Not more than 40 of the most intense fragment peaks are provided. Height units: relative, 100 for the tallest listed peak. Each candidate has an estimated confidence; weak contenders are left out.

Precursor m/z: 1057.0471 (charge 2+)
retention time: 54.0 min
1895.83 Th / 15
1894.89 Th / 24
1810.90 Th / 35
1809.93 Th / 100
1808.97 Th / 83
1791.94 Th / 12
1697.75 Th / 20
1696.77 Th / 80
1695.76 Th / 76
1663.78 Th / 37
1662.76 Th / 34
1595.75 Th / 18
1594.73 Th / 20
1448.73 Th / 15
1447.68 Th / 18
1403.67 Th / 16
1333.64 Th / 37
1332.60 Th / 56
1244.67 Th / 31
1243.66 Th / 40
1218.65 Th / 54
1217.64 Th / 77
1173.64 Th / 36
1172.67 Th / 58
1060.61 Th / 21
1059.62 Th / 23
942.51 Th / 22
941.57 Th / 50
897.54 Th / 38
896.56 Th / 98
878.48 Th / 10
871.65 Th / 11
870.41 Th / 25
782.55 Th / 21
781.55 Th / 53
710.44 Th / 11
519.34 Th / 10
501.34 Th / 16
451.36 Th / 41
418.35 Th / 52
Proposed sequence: [iTRAQ8plex]-ITFDDYIAC[Carbamidomethyl]C[Carbamidomethyl]VK[iTRAQ8plex] - high
Elemental formula: C80[13C]14H149N21[15N]2O27S2
Explained intensity: 78%
Labelled peaks: 451.36 y1 +K[iTRAQ8plex]; 710.44 y3 +C[Carbamidomethyl]V; 870.41 y4 +C[Carbamidomethyl]; 941.57 y5 +A; 1217.64 y7 +YI; 1332.60 y8 +D; 1447.68 y9 +D; 1594.73 y10 +F; 1695.76 y11 +T; 418.35 b1 +[iTRAQ8plex]-I; 519.34 b2 +T; 781.55 b4 +FD; 896.56 b5 +D; 1059.62 b6 +Y; 1172.67 b7 +I; 1243.66 b8 +A; 1403.67 b9 +C[Carbamidomethyl]; 1662.76 b11 +C[Carbamidomethyl]V; 501.34 b2-H2O; 878.48 b5-H2O; 782.55 b4 13C; 897.54 b5 13C; 942.51 y5 13C; 1173.64 b7 13C; 1218.65 y7 13C; 1244.67 b8 13C; 1333.64 y8 13C; 1448.73 y9 13C; 1595.75 y10 13C; 1663.78 b11 13C; 1696.77 y11 13C

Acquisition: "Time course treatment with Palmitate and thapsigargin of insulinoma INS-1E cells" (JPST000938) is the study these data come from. The specimen is from Rattus rattus. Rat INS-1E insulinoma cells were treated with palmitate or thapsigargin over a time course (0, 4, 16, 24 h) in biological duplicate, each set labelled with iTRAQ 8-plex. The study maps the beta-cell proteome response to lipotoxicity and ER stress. Conditions of this sample: material: INS-1E insulinoma cells; strain: INS-1E. Proteins were digested with trypsin. Instrument = LTQ Orbitrap Velos; fragmentation = CID. MS2 resolution: low (0.5 m/z tolerance).